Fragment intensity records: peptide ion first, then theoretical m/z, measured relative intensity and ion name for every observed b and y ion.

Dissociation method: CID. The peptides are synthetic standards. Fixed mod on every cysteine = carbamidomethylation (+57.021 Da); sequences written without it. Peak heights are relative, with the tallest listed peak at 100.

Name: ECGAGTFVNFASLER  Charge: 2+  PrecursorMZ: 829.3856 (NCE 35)
290.08(6) [b2];304.16(21) [y2];347.10(11) [b3];417.25(32) [y3];418.14(8) [b4]
468.25(8) [y8^2+];475.16(5) [b5];504.28(95) [y4];575.31(72) [y5];576.21(32) [b6]
592.31(11) [y10^2+];620.82(13) [y11^2+];656.34(5) [y12^2+];684.85(13) [y13^2+];722.38(48) [y6]
723.28(24) [b7];822.35(8) [b8];836.43(100) [y7];935.49(90) [y8];936.39(50) [b9]
1082.56(96) [y9];1083.46(43) [b10];1154.49(16) [b11];1183.61(17) [y10];1240.63(58) [y11]
1241.53(29) [b12];1311.67(8) [y12];1354.61(2) [b13];1368.69(32) [y13];1483.65(2) [b14]

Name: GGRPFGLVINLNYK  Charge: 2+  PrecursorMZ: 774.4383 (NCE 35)
271.15(22) [b3];310.18(26) [y2];343.19(5) [b7^2+];368.20(2) [b4];392.73(5) [b8^2+]
424.22(31) [y3];432.25(5) [y7^2+];449.27(4) [b9^2+];506.29(17) [b10^2+];515.27(11) [b5]
517.31(1) [y9^2+];537.30(22) [y4];562.83(27) [b11^2+];572.29(7) [b6];619.85(19) [b12^2+]
639.37(10) [y11^2+];651.35(45) [y5];685.38(48) [b7];701.39(65) [b13^2+];717.42(15) [y12^2+]
764.43(58) [y6];784.45(55) [b8];863.50(20) [y7];897.53(96) [b9];976.58(8) [y8]
1011.57(70) [b10];1033.60(12) [y9];1124.66(82) [b11];1180.67(3) [y10];1238.70(100) [b12]
1277.73(56) [y11];1401.76(43) [b13]

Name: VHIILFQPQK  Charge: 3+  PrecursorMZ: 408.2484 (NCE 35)
138.09(1) [y2^2+];147.11(3) [y1];186.62(6) [y3^2+];232.15(1) [b4^2+];237.13(1) [b2]
250.65(5) [y4^2+];275.17(11) [y2];288.70(8) [b5^2+];324.18(24) [y5^2+];350.22(2) [b3]
362.23(42) [b6^2+];372.22(100) [y3];380.72(8) [y6^2+];426.26(68) [b7^2+];437.26(1) [y7^2+]
463.30(18) [b4];474.79(1) [b8^2+];500.28(25) [y4];538.82(16) [b9^2+];562.33(1) [y9^2+]
576.39(34) [b5];647.35(15) [y5];723.46(12) [b6];760.44(1) [y6];851.51(6) [b7]

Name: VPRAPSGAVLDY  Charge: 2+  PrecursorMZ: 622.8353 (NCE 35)
182.08(2) [y1];197.13(1) [b2];297.11(14) [y2];333.19(1) [b7^2+];353.23(2) [b3]
368.71(7) [b8^2+];410.19(9) [y3];418.24(17) [b9^2+];424.27(4) [b4];474.78(17) [b10^2+]
509.26(5) [y4];521.32(1) [b5];532.30(100) [b11^2+];573.30(9) [y11^2+];580.30(1) [y5]
608.35(2) [b6];637.32(3) [y6];665.37(1) [b7];724.35(1) [y7];736.41(21) [b8]
821.40(3) [y8];835.48(40) [b9];892.44(3) [y9];948.56(24) [b10];1048.54(1) [y10]
1063.59(4) [b11];1145.59(1) [y11]

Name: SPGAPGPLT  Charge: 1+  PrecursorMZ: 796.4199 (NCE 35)
233.15(1) [y2];242.11(1) [b3];313.15(1) [b4];330.20(5) [y3];387.22(2) [y4]
410.20(1) [b5];467.22(2) [b6];484.28(100) [y5];555.31(5) [y6];564.28(1) [b7]
612.34(2) [y7];677.36(14) [b8];709.39(2) [y8]

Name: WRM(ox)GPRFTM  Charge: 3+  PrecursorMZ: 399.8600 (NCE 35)
150.06(15) [y1];172.10(1) [b2^2+];251.11(2) [y2];274.13(3) [b4^2+];277.64(1) [y4^2+]
322.65(2) [b5^2+];326.17(2) [y5^2+];343.19(2) [b2];354.68(1) [y6^2+];400.70(1) [b6^2+]
428.20(2) [y7^2+];474.24(9) [b7^2+];490.22(1) [b3];506.25(3) [y8^2+];524.76(100) [b8^2+]
547.24(1) [b4];554.28(1) [y4];644.30(1) [b5];651.33(1) [y5];708.35(1) [y6]
855.39(1) [y7]

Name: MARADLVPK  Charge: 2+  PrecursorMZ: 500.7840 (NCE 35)
147.11(3) [y1];203.08(1) [b2];244.17(43) [y2];273.13(1) [b5^2+];286.18(1) [y5^2+]
321.69(1) [y6^2+];343.23(1) [y3];359.19(2) [b3];379.20(1) [b7^2+];427.73(2) [b8^2+]
430.22(1) [b4];435.26(1) [y8^2+];456.32(15) [y4];545.25(20) [b5];571.34(1) [y5]
642.38(4) [y6];658.33(5) [b6];757.40(100) [b7];798.48(1) [y7];854.46(8) [b8]
869.52(1) [y8]

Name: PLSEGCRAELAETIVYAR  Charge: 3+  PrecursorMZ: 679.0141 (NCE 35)
211.14(3) [b2];246.16(2) [y2];298.18(2) [b3];311.19(1) [y5^2+];409.22(10) [y3]
426.23(2) [y7^2+];427.22(4) [b4];436.21(2) [b8^2+];484.24(2) [b5];500.73(9) [b9^2+]
508.29(27) [y4];518.30(2) [y9^2+];557.27(13) [b10^2+];582.82(3) [y10^2+];592.79(11) [b11^2+]
618.34(5) [y11^2+];621.37(18) [y5];644.27(6) [b6];657.31(36) [b12^2+];696.39(3) [y12^2+]
707.84(18) [b13^2+];722.42(18) [y6];764.38(8) [b14^2+];776.40(5) [y13^2+];800.37(3) [b7]
804.91(21) [y14^2+];813.91(8) [b15^2+];851.46(13) [y7];869.43(8) [y15^2+];871.41(2) [b8]
895.44(6) [b16^2+];912.95(100) [y16^2+];922.50(12) [y8];930.96(5) [b17^2+];969.49(14) [y17^2+]
1000.45(4) [b9];1035.58(5) [y9];1113.54(4) [b10];1164.63(1) [y10];1184.57(2) [b11]
1235.66(1) [y11];1313.62(1) [b12];1414.66(1) [b13];1527.75(1) [b14];1551.79(1) [y13]

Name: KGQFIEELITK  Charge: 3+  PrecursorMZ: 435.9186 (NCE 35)
147.11(6) [y1];181.13(1) [y3^2+];186.12(4) [b2];231.13(1) [b4^2+];237.67(4) [y4^2+]
248.16(18) [y2];287.67(69) [b5^2+];302.19(6) [y5^2+];314.18(5) [b3];352.19(30) [b6^2+]
361.24(30) [y3];366.71(17) [y6^2+];416.71(14) [b7^2+];423.25(16) [y7^2+];461.25(68) [b4]
473.26(29) [b8^2+];474.33(19) [y4];496.79(3) [y8^2+];529.80(18) [b9^2+];560.82(1) [y9^2+]
574.33(26) [b5];580.32(17) [b10^2+];589.33(6) [y10^2+];603.37(34) [y5];703.38(7) [b6]
732.41(100) [y6];832.42(8) [b7];845.50(1) [y7];945.50(2) [b8];992.57(1) [y8]
1058.59(1) [b9]

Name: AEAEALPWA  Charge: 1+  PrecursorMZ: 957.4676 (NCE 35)
272.12(3) [b3];276.13(1) [y2];373.19(44) [y3];401.17(3) [b4];472.20(8) [b5]
486.27(12) [y4];557.31(14) [y5];585.29(100) [b6];682.34(4) [b7];686.35(1) [y6]
757.39(5) [y7];868.42(52) [b8];886.43(2) [y8]

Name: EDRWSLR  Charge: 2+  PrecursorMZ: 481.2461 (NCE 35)
175.12(13) [y1];245.08(1) [b2];281.16(1) [y4^2+];288.20(5) [y2];294.13(1) [b4^2+]
359.21(100) [y5^2+];375.24(14) [y3];394.19(1) [b6^2+];401.18(7) [b3];416.72(89) [y6^2+]
561.31(18) [y4];587.26(2) [b4];674.29(4) [b5];717.42(1) [y5];787.37(16) [b6]
832.44(1) [y6]

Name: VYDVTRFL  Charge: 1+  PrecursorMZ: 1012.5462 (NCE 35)
378.17(8) [b3];435.27(2) [y3];477.23(2) [b4];536.32(4) [y4];578.28(2) [b5]
635.39(100) [y5];734.38(31) [b6];750.41(10) [y6];881.45(16) [b7];913.48(1) [y7]